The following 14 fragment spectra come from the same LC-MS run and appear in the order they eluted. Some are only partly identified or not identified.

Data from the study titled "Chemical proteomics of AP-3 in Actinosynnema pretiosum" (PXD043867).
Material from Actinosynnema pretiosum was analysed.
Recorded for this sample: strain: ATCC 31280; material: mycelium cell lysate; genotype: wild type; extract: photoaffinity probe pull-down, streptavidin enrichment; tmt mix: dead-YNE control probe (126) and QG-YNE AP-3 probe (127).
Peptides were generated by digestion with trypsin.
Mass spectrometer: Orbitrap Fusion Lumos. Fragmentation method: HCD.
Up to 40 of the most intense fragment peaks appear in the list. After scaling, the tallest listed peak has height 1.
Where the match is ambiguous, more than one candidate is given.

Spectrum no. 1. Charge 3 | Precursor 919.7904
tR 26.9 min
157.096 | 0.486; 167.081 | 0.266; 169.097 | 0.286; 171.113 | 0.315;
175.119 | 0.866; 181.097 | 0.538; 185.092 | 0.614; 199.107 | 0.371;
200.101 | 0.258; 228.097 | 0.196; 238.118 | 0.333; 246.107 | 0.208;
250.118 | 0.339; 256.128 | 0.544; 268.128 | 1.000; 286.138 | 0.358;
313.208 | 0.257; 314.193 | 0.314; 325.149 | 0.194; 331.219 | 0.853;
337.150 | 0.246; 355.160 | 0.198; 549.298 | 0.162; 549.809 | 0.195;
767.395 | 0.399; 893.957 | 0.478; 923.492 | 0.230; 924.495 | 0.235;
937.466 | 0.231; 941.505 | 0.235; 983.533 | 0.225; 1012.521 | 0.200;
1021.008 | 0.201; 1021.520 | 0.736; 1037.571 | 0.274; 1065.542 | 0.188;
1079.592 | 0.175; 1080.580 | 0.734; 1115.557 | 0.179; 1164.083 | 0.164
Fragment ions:
- 175.119: y1
- 331.219: y2
- 549.298: y10(2+)
- 1021.008: y21(2+)
- 246.107: b3
- 313.208: y2-H2O
- 314.193: y2-NH3
- 983.533: y9-NH3
- 1079.592: y10-H2O
- 1080.580: y10-NH3
- 228.097: b3-H2O
- 325.149: b4-H2O
- 238.118: internal-GTP-H2O
- 256.128: internal-GTP
- 268.128: internal-TPS-H2O
- 286.138: internal-TPS
Plausible peptides: {"SGTPSPTSPASPTSSASSAPPLTTAADRR with an M+2 precursor": "toss-up, 60%"}
Precursor neutral mass: 2756.349 Da (M+2 peak)

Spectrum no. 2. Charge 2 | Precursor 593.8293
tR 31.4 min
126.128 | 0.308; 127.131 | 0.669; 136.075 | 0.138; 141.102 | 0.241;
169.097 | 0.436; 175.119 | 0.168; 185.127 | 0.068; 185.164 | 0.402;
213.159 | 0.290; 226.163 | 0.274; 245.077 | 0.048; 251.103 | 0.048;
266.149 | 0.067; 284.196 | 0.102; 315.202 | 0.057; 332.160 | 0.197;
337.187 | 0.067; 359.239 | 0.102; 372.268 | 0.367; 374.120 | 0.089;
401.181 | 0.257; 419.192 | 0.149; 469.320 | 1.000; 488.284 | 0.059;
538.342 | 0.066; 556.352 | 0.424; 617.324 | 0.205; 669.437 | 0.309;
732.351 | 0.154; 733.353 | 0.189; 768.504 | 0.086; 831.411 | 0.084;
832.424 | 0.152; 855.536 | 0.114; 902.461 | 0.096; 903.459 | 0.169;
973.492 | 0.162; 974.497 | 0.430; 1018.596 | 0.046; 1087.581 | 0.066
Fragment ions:
- 175.119: y1
- 359.239: y3
- 488.284: y4
- 617.324: y5
- 732.351: y6
- 831.411: y7
- 902.461: y8
- 973.492: y9
- 213.159: b2
- 284.196: b3
- 185.164: a2
- 374.120: internal-DEE
- 733.353: y6 isotope
- 903.459: y8 isotope
- 974.497: y9 isotope
Plausible peptides: {"VLAAVDEELAR with an M+1 precursor": "near certain, 99%"}
Cleavages seen: 8 of 10; Precursor neutral mass: 1185.644 Da (M+1 peak); Order not fixed by the main ion series: V1-L2, L9-A10

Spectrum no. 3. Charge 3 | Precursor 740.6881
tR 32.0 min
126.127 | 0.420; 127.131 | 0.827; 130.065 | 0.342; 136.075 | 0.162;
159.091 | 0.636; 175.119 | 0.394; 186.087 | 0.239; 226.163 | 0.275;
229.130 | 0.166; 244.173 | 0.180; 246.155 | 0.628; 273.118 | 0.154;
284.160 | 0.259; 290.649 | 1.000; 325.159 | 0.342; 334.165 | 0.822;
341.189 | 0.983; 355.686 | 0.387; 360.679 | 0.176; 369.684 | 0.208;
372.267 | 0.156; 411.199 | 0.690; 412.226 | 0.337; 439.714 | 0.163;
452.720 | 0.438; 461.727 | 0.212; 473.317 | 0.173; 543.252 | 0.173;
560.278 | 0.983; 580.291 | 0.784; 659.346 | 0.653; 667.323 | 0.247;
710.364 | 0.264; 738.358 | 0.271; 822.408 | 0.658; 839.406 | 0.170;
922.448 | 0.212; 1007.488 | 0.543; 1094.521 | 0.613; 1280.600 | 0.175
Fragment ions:
- 412.226: b4
- 136.075: imm Y
Plausible peptides: {"SPNIFFGDVAAQRDEFYDK with an M+1 precursor": "long shot, 35%"}
Precursor neutral mass: 2219.042 Da (M+1 peak)

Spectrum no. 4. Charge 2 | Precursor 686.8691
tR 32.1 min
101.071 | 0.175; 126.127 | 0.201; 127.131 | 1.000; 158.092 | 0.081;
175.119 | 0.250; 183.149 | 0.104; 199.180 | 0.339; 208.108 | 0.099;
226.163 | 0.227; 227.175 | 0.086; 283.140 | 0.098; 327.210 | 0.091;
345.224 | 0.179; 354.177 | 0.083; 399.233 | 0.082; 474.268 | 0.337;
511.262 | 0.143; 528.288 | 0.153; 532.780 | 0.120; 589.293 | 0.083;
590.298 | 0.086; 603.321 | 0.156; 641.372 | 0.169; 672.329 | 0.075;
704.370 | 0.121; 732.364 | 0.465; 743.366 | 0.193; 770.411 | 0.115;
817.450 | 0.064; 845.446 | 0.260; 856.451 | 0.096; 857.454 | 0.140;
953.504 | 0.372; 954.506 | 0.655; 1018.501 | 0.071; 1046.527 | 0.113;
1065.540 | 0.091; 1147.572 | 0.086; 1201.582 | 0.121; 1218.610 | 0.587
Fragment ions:
- 175.119: y1
- 345.224: y3
- 474.268: y4
- 589.293: y5
- 227.175: b2
- 158.092: y1-NH3
- 672.329: y6-CH4SO
- 743.366: y7-CH4SO
- 856.451: y8-CH4SO
- 953.504: y9-CH4SO
- 199.180: a2
- 101.071: imm Q
- 590.298: y5 isotope
- 857.454: y8-CH4SO isotope
- 954.506: y9-CH4SO isotope
Plausible peptides: {"LIQPIAM(ox)DEGLR with an M+1 precursor": "likely, 80%"}
Precursor neutral mass: 1371.724 Da (M+1 peak)

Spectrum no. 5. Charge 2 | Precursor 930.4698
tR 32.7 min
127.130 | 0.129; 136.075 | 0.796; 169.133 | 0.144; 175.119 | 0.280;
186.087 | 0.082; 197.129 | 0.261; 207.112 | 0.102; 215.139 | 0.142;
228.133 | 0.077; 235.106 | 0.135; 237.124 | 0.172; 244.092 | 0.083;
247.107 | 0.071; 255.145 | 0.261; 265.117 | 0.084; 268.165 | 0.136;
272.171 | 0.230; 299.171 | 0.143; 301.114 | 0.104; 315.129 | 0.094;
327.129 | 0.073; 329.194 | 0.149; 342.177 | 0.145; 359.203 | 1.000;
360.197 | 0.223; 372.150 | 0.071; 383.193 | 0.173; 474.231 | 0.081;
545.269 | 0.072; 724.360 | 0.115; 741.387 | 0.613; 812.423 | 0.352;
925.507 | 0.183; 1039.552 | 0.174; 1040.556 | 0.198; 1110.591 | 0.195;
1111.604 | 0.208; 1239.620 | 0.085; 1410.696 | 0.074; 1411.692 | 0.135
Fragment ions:
- 175.119: y1
- 272.171: y2
- 359.203: y3
- 474.231: y4
- 545.269: y5
- 741.387: y7
- 812.423: y8
- 925.507: y9
- 1039.552: y10
- 1110.591: y11
- 1239.620: y12
- 1410.696: y14
- 215.139: b2
- 255.145: y2-NH3
- 342.177: y3-NH3
- 724.360: y7-NH3
- 197.129: b2-H2O
- 186.087: internal-AN
- 207.112: internal-YA-CO
- 228.133: internal-NL
- 235.106: internal-YA
- 237.124: internal-TY-CO
- 244.092: internal-NE
- 247.107: internal-TY-H2O
- 265.117: internal-TY
- 268.165: internal-APV
- 299.171: internal-ANL
- 301.114: internal-GNE
- 315.129: internal-NEA
- 372.150: internal-AGNE
- 383.193: internal-PVAD
- 136.075: imm Y
- 1040.556: y10 isotope
- 1111.604: y11 isotope
- 1411.692: y14 isotope
Plausible peptides: {"LTYAGNEANLAPVADSPR with an M+1 precursor": "near certain, 99%"}
Cleavages seen: 13 of 17; Precursor neutral mass: 1858.925 Da (M+1 peak); Order not fixed by the main ion series: L1-T2, Y3-A4, G5-N6, P12-V13

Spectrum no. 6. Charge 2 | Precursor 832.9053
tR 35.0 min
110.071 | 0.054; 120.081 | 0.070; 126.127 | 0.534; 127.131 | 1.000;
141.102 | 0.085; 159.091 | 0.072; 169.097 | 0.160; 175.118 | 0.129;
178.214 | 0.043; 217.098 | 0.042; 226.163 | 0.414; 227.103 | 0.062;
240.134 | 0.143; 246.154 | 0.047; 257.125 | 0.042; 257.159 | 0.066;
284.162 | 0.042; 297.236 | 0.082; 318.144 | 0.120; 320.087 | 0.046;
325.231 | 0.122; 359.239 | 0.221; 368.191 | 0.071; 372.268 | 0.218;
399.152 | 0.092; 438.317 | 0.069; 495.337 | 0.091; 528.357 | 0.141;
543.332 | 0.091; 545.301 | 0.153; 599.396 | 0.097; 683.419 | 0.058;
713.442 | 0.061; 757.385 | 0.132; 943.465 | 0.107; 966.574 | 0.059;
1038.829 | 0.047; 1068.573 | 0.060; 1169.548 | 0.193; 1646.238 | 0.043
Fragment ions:
- 175.118: y1
- 246.154: y2
- 359.239: y3
- 545.301: y5
- 757.385: y7
- 943.465: y8
- 1169.548: y10
- 169.097: b2
- 240.134: b3
- 368.191: b4
- 141.102: a2
- 399.152: internal-PDAD
- 159.091: imm W
Plausible peptides: {"PAAQQPEWPDADLAR": "near certain, 99%"}
Error: +0.4 ppm; Cleavages seen: 10 of 14; Precursor neutral mass: 1663.796 Da; Order not fixed by the main ion series: P1-A2, P6-E7, P9-D10, A11-D12

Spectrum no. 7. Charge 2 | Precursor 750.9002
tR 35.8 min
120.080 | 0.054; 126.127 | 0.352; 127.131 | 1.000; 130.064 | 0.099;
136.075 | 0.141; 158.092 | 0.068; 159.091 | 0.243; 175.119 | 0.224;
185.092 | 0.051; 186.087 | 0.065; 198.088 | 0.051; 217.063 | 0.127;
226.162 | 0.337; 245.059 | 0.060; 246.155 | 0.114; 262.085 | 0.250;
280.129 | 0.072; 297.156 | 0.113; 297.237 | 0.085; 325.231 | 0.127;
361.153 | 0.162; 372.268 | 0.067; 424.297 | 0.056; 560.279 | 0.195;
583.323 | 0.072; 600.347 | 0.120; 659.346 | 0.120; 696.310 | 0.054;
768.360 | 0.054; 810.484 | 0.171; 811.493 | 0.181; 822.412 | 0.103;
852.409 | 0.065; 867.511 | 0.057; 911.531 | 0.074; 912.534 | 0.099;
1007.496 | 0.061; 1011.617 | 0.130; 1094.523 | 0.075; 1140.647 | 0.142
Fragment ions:
- 175.119: y1
- 600.347: y6
- 810.484: y8
- 911.531: y9
- 262.085: b2
- 361.153: b3
- 158.092: y1-NH3
- 583.323: y6-NH3
- 198.088: b2-CH4SO
- 245.059: b2-NH3
- 297.156: b3-CH4SO
- 811.493: y8 isotope
- 912.534: y9 isotope
Plausible peptides: {"M(ox)NVEVTPLPGIGTR with an M+1 precursor": "very likely, 90%"}
Cleavages seen: 6 of 13; Precursor neutral mass: 1499.786 Da (M+1 peak); Order not fixed by the main ion series: M1-N2, E4-V5, P7-L8, P9-T13

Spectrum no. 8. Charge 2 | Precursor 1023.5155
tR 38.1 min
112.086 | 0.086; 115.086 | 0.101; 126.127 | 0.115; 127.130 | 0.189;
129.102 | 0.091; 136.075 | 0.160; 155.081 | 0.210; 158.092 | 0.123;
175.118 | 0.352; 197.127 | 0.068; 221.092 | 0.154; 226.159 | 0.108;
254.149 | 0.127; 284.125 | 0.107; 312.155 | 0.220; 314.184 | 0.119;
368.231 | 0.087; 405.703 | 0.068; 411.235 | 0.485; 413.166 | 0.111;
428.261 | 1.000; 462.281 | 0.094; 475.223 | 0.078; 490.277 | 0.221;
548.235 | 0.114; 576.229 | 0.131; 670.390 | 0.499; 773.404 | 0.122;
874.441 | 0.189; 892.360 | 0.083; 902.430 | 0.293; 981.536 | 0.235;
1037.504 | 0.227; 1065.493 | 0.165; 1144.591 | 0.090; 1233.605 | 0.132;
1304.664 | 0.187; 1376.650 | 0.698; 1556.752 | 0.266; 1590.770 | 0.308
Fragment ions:
- 175.118: y1
- 428.261: y4
- 670.390: y6
- 981.536: y9
- 1144.591: y10
- 1556.752: y14
- 221.092: b2
- 490.277: b4
- 773.404: b7
- 902.430: b8
- 1065.493: b9
- 1376.650: b12
- 158.092: y1-NH3
- 314.184: y3-NH3
- 411.235: y4-NH3
- 462.281: a4
- 874.441: a8
- 1037.504: a9
- 155.081: internal-PG
- 197.127: internal-PV
- 254.149: internal-PGV
- 284.125: internal-PGE
- 312.155: internal-PVD
- 413.166: internal-PGEE
- 576.229: internal-PGEEY
- 112.086: imm R-NH3
- 136.075: imm Y
Plausible peptides: {"YGLRPGEEYPVDLEPGVR": "very likely, 90%"}
Error: -2.6 ppm; Cleavages seen: 8 of 17; Precursor neutral mass: 2045.016 Da; Order not fixed by the main ion series: Y1-G2, L3-R4, P5-E7, P10-D12, L13-E14, P15-V17

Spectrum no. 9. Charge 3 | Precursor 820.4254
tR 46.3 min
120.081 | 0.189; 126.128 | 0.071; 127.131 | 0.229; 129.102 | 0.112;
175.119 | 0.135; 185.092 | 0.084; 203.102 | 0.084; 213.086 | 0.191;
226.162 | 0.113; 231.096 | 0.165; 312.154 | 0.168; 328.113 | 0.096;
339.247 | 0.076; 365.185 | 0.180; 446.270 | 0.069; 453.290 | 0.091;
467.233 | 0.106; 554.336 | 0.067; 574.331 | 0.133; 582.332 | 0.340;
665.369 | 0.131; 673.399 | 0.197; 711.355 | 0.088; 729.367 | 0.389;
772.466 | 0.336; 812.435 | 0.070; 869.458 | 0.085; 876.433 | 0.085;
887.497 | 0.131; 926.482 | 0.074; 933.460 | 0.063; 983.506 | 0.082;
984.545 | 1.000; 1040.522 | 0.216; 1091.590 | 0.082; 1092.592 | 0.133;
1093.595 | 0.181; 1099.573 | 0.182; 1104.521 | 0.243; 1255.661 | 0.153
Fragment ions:
- 175.119: y1
- 446.270: y4
- 574.331: y5
- 673.399: y6
- 772.466: y7
- 887.497: y8
- 984.545: y9
- 1099.573: y10
- 1255.661: y12
- 185.092: internal-DP-CO
- 213.086: internal-DP
- 312.154: internal-VDP
- 328.113: internal-DPD
- 120.081: imm F
Plausible peptides: {"LKLGGEMFGGGGVGVDPDVVQTVAR with an M+1 precursor": "very likely, 90%"}
Cleavages seen: 9 of 24; Precursor neutral mass: 2458.254 Da (M+1 peak); Order not fixed by the main ion series: L1-V13, G14-V15, T22-A24

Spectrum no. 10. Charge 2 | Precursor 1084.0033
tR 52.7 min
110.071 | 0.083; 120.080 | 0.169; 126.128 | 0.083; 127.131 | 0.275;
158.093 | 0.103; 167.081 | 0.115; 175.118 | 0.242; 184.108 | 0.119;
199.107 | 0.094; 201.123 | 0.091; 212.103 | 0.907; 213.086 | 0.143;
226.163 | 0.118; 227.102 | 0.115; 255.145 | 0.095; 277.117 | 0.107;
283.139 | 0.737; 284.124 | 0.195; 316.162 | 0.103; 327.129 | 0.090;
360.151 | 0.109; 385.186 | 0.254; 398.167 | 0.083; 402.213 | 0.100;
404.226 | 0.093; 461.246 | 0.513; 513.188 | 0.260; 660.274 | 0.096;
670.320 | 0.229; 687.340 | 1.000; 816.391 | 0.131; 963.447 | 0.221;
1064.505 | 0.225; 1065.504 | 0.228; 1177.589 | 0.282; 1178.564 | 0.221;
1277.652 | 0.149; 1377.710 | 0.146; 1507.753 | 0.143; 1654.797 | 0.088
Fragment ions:
- 175.118: y1
- 404.226: y4
- 461.246: y5
- 687.340: y7
- 816.391: y8
- 963.447: y9
- 1064.505: y10
- 1177.589: y11
- 1377.710: y13
- 513.188: b5
- 660.274: b6
- 158.093: y1-NH3
- 316.162: y3-NH3
- 670.320: y7-NH3
- 184.108: internal-PN-CO
- 199.107: internal-EP-CO
- 201.123: internal-TV
- 212.103: internal-PN
- 213.086: internal-DP
- 227.102: internal-EP
- 277.117: internal-FE
- 283.139: internal-PNA
- 284.124: internal-PEG
- 327.129: internal-DPN
- 398.167: internal-DPNA
- 120.080: imm F
- 1065.504: y10 isotope
Plausible peptides: {"DDPNAFETVLTFEPEGAGTR with an M+1 precursor": "near certain, 99%"}
Cleavages seen: 11 of 19; Precursor neutral mass: 2165.992 Da (M+1 peak); Order not fixed by the main ion series: D1-A5, T8-V9, P14-E15, A17-T19

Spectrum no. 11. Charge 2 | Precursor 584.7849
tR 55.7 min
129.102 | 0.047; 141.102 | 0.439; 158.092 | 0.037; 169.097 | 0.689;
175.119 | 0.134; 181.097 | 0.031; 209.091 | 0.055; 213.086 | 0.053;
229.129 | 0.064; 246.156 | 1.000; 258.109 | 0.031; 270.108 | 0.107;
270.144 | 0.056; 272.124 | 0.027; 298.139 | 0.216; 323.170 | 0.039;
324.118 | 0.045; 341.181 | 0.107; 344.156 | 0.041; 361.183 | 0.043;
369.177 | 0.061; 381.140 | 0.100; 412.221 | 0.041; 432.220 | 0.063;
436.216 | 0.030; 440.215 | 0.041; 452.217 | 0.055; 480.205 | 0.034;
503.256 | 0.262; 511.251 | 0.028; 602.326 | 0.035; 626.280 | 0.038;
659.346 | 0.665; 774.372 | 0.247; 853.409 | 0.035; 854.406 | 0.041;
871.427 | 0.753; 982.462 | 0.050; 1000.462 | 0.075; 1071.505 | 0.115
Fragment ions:
- 175.119: y1
- 246.156: y2
- 361.183: y3
- 432.220: y4
- 503.256: y5
- 602.326: y6
- 659.346: y7
- 774.372: y8
- 871.427: y9
- 436.216: y9(2+)
- 1000.462: y10
- 1071.505: y11
- 169.097: b2
- 298.139: b3
- 158.092: y1-NH3
- 229.129: y2-NH3
- 344.156: y3-NH3
- 853.409: y9-H2O
- 854.406: y9-NH3
- 982.462: y10-H2O
- 141.102: a2
- 270.144: a3
- 213.086: internal-PD
- 258.109: internal-AAD
- 270.108: internal-PDG
- 272.124: internal-DGV
- 369.177: internal-PDGV
- 440.215: internal-PDGVA
- 511.251: internal-PDGVAA
Plausible peptides: {"PAEPDGVAADAR": "near certain, 99%"}
Error: +2.8 ppm; Cleavages seen: 11 of 11; Precursor neutral mass: 1167.555 Da; Order not fixed by the main ion series: none

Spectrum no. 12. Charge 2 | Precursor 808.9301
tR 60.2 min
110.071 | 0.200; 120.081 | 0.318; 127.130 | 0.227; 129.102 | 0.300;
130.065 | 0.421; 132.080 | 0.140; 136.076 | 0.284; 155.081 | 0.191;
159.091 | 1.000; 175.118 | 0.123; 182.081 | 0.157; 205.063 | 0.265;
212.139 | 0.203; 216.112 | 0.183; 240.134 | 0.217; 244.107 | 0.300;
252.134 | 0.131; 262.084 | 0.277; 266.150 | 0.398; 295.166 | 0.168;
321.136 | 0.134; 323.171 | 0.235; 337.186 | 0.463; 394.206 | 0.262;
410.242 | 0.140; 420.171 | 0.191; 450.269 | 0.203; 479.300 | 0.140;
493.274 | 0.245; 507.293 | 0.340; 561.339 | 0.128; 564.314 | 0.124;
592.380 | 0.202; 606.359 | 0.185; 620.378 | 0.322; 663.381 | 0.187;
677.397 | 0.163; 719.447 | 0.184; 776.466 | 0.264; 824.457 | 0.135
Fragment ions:
- 182.081: y1
- 295.166: y2
- 493.274: b6
- 606.359: b7
- 663.381: b8
- 776.466: b9
- 129.102: a2
- 240.134: internal-PAA
- 252.134: internal-GPP
- 262.084: internal-GM(ox)G
- 266.150: internal-PPA
- 323.171: internal-GPPA
- 337.186: internal-PPAA
- 410.242: internal-PAALG
- 450.269: internal-PPAAL
- 507.293: internal-PPAALG
- 136.076: imm Y
- 159.091: imm W
Plausible peptides: {"VGPPAALGLVGM(ox)GWLY": "very likely, 85%"}
Error: +1.5 ppm; Cleavages seen: 6 of 15; Precursor neutral mass: 1615.846 Da; Order not fixed by the main ion series: V1-A6, V10-W14

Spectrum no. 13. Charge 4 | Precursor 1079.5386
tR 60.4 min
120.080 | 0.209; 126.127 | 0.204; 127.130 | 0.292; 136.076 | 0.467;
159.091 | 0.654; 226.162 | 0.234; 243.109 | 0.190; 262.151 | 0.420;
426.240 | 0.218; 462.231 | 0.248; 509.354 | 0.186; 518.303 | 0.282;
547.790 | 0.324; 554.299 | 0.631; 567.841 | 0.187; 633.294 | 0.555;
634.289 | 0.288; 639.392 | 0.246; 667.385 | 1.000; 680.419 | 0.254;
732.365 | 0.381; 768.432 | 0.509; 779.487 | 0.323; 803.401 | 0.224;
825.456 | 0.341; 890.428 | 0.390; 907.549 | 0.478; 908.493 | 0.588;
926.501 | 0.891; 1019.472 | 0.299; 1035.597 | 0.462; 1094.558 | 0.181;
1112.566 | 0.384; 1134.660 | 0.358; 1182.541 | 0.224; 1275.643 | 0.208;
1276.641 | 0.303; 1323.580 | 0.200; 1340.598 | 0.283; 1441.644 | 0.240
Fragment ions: none
Plausible peptides: not identified
Precursor neutral mass: 4314.125 Da

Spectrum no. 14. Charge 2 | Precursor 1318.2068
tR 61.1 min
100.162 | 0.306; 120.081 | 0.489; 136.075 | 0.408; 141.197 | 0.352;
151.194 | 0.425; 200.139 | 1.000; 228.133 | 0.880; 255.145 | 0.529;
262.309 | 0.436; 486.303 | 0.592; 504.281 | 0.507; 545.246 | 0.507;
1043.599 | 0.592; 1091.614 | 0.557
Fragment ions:
- 486.303: y4
- 1043.599: y9
- 228.133: b2
- 255.145: y2-NH3
- 200.139: a2
- 120.081: imm F
- 136.075: imm Y
Plausible peptides: {"NLVGTFYEPTAVLADLTTLETLPR with an M+1 precursor": "toss-up, 60%"}
Precursor neutral mass: 2634.399 Da (M+1 peak)